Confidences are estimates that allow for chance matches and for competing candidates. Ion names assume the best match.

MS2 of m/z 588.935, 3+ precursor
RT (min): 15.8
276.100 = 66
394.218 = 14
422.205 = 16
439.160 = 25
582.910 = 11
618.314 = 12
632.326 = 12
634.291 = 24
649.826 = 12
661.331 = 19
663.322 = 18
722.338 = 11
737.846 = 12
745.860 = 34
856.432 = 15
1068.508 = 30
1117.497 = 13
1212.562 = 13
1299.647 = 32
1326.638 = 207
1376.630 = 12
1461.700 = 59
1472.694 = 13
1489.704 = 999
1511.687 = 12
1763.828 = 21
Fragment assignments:
- 1489.704: b13
- 1326.638: b12
- 276.100: y2
- 1461.700: a13
- 439.160: y3
- 634.291: b6
- 422.205: b4
- 394.218: a4
- 1472.694: b13-NH3
Peptide: INGHPDPDNRPIYPC[Carbamidomethyl] (confidence 60%) / another sequence or form (confidence 40%)
Measured neutral mass: 1763.783 Da

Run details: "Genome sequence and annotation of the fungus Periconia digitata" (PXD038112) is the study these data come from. The sample analysed here came from Periconia digitata. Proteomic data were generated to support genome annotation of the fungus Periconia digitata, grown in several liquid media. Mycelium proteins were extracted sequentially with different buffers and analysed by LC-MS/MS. Proteins were proteolysed with trypsin. The measurements were made on timsTOF Pro.